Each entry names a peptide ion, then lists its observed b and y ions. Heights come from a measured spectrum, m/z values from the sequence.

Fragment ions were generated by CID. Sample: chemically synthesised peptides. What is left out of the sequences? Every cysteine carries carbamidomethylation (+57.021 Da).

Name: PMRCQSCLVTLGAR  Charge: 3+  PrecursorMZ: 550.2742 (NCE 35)
<pre>
175.119 ... 0.02 [y(1)]
229.101 ... 0.01 [b(2)]
246.156 ... 0.02 [y(2)]
303.178 ... 0.15 [y(3)]
308.692 ... 0.01 [y(6) 2+]
337.149 ... 0.02 [b(5) 2+]
380.665 ... 0.05 [b(6) 2+]
385.202 ... 0.05 [b(3)]
416.262 ... 0.17 [y(4)]
445.250 ... 0.03 [y(8) 2+]
460.680 ... 0.14 [b(7) 2+]
488.766 ... 0.01 [y(9) 2+]
517.222 ... 0.02 [b(8) 2+]
517.309 ... 1.00 [y(5)]
566.757 ... 0.14 [b(9) 2+]
616.378 ... 0.42 [y(6)]
617.280 ... 0.23 [b(10) 2+]
632.810 ... 0.01 [y(11) 2+]
673.291 ... 0.09 [b(5)]
702.333 ... 0.03 [b(12) 2+]
710.861 ... 0.12 [y(12) 2+]
729.462 ... 0.16 [y(7)]
737.852 ... 0.02 [b(13) 2+]
760.323 ... 0.04 [b(6)]
776.381 ... 0.06 [y(13) 2+]
889.492 ... 0.04 [y(8)]
920.354 ... 0.02 [b(7)]
976.524 ... 0.02 [y(9)]
1033.438 ... 0.04 [b(8)]
1132.506 ... 0.02 [b(9)]
</pre>

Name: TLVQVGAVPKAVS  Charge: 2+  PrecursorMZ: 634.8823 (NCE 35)
<pre>
205.118 ... 0.01 [y(2)]
215.139 ... 0.02 [b(2)]
314.207 ... 0.03 [b(3)]
404.250 ... 0.01 [y(4)]
442.266 ... 0.05 [b(4)]
478.282 ... 0.03 [y(10) 2+]
497.308 ... 0.05 [b(10) 2+]
501.303 ... 0.56 [y(5)]
527.816 ... 0.04 [y(11) 2+]
532.827 ... 0.30 [b(11) 2+]
541.334 ... 0.18 [b(5)]
582.361 ... 1.00 [b(12) 2+]
584.358 ... 0.02 [y(12) 2+]
598.356 ... 0.09 [b(6)]
600.372 ... 0.11 [y(6)]
669.393 ... 0.09 [b(7)]
671.409 ... 0.09 [y(7)]
728.430 ... 0.34 [y(8)]
768.461 ... 0.47 [b(8)]
827.499 ... 0.10 [y(9)]
955.557 ... 0.05 [y(10)]
993.609 ... 0.03 [b(10)]
1054.625 ... 0.03 [y(11)]
1064.646 ... 0.12 [b(11)]
1163.715 ... 0.02 [b(12)]
</pre>

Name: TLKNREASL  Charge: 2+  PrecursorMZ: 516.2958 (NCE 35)
<pre>
215.139 ... 0.10 [b(2)]
219.134 ... 0.06 [y(2)]
290.171 ... 0.01 [y(3)]
343.234 ... 0.05 [b(3)]
371.714 ... 0.05 [b(6) 2+]
407.233 ... 0.12 [b(7) 2+]
409.230 ... 1.00 [y(7) 2+]
419.214 ... 0.02 [y(4)]
450.749 ... 0.28 [b(8) 2+]
457.277 ... 0.05 [b(4)]
465.772 ... 0.13 [y(8) 2+]
575.315 ... 0.07 [y(5)]
613.378 ... 0.03 [b(5)]
689.358 ... 0.39 [y(6)]
742.421 ... 0.05 [b(6)]
813.458 ... 0.09 [b(7)]
817.453 ... 0.36 [y(7)]
</pre>